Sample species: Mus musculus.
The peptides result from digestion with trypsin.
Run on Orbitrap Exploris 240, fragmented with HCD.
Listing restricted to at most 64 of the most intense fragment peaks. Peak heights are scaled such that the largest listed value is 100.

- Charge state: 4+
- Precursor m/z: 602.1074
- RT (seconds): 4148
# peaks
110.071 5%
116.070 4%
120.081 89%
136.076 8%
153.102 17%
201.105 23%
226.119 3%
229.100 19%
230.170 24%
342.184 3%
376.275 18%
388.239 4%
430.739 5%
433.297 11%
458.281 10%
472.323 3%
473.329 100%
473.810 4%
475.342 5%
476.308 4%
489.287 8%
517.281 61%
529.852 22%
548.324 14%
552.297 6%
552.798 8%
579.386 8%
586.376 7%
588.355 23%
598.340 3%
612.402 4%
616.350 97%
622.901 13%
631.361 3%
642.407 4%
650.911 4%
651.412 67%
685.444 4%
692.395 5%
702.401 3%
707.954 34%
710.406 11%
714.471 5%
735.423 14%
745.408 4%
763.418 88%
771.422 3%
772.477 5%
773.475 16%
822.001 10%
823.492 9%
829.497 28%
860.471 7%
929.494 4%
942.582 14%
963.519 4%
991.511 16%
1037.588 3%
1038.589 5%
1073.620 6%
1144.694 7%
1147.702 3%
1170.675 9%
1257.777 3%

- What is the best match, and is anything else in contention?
  [TMT6plex]-GTEVFPMLGSVLK[TMT6plex]DPK[TMT6plex]
Confidence in the match: firm

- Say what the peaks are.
  473.329: y2, 616.350: b4, 120.081: imm(F), 763.418: b5, 651.412: y8^2, 517.281: b3, 707.954: y9^2, 230.170: whole tag, 588.355: y3, 201.105: int PM-CO, 529.852: y5^2, 229.100: int PM, 376.275: y1, 991.511: b7, 773.475: y10^2, 735.423: a5, 622.901: y7^2, 822.001: y11^2, 579.386: y6^2, 489.287: a3, 860.471: b6, 586.376: int LK[TMT6plex]D, 963.519: a7, 388.239: b2, 642.407: y8-H2O^2, 685.444: int VLK[TMT6plex]D, 745.408: b5-H2O, 342.184: int PML, 598.340: b4-H2O

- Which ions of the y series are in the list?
  y1, y2, y3, y5, y6, y7, y8, y9, y10 and y11.

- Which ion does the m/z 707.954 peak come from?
  Peak at m/z 707.954, assigned y9^2: the last 9 residues (LGSVLKDPK), charge 2+.